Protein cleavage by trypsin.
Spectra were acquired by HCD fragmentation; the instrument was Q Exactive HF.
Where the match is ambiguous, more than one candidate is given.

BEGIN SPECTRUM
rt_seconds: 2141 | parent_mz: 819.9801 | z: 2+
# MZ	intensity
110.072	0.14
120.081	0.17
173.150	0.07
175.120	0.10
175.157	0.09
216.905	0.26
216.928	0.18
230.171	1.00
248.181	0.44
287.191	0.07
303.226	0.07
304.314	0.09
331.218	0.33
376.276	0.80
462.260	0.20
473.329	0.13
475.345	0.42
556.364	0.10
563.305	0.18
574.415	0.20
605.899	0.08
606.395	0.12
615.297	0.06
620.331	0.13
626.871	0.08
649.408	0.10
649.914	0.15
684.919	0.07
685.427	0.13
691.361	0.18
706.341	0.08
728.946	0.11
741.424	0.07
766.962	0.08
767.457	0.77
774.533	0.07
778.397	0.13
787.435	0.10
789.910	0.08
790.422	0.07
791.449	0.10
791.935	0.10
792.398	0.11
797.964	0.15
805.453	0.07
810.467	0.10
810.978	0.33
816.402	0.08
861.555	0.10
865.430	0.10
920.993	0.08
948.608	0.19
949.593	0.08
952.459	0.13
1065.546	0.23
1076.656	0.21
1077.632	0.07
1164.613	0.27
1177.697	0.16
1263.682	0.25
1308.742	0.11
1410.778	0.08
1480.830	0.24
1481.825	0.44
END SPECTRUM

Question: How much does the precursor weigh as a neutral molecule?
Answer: The expression (m/z − 1.00728) × 2 evaluates to 1637.946 Da.

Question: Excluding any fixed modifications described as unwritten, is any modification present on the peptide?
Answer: Yes, specifically a TMT 6/10/11-plex tag on the N-terminus and a TMT 6/10/11-plex tag on K12.

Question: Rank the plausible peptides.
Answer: [+229.1629]-TMTGASSSLVVK[+229.1629]
Confidence in the match: 99%

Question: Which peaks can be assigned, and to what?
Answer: 230.171 -> cleaved tag, 376.276 -> y1, 475.345 -> y2, 331.218 -> b1, 810.978 -> parent-18^2, 1164.613 -> b10, 1263.682 -> b11, 1065.546 -> b9, 1076.656 -> y9, 462.260 -> b2, 574.415 -> y3, 948.608 -> y7, 691.361 -> b5, 563.305 -> b3, 1177.697 -> y10, 620.331 -> b4, 778.397 -> b6, 952.459 -> b8, 1308.742 -> y11, 865.430 -> b7, 861.555 -> y6, 303.226 -> a1, 774.533 -> y5